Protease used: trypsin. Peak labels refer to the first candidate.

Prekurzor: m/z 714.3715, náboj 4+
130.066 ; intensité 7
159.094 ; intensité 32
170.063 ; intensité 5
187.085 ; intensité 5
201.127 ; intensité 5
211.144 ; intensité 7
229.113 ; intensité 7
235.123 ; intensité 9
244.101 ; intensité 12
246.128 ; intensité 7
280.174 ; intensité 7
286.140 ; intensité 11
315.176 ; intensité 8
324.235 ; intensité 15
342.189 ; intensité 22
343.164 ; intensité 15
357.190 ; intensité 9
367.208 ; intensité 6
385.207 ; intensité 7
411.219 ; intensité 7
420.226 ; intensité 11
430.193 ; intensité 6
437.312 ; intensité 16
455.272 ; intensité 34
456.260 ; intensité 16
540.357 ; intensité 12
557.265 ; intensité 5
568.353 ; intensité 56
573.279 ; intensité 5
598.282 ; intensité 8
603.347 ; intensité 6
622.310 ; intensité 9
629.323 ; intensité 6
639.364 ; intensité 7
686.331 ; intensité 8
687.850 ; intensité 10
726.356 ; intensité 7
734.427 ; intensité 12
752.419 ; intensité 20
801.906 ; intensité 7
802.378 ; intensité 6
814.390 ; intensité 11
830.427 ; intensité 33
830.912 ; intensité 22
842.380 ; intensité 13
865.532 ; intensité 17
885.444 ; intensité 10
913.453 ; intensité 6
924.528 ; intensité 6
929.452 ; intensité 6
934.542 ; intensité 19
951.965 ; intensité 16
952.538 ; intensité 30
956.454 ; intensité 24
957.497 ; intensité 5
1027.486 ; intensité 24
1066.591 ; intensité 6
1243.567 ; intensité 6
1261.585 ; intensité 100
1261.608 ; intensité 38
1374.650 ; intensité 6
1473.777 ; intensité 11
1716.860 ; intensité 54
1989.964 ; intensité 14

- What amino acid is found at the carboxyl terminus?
  It is lysine (K).

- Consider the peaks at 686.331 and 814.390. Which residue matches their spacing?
  The interval measures 128.059 and matches glutamine (Q), residue mass 128.059.

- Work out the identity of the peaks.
  159.094 (imm W) | 211.144 (internal-PI) | 286.140 (internal-GEV) | 342.189 (b3) | 343.164 (y9 3+) | 385.207 (internal-PSLS) | 420.226 (y3) | 437.312 (internal-PILI) | 455.272 (b4) | 540.357 (a5) | 568.353 (b5) | 622.310 (y11-H2O 2+) | 686.331 (y5) | 687.850 (y12 2+) | 734.427 (b7-H2O) | 801.906 (y14 2+) | 814.390 (y6) | 830.427 (y15 2+) | 865.532 (b8) | 934.542 (b9-H2O) | 951.965 (y17 2+) | 952.538 (b9) | 956.454 (y8) | 1027.486 (y9) | 1261.608 (y11) | 1473.777 (y13) | 1716.860 (y16) | 1989.964 (y18)

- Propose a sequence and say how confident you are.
  MPILIPSLSWGGEVIPHAAAQEHSWK - very strong, 99%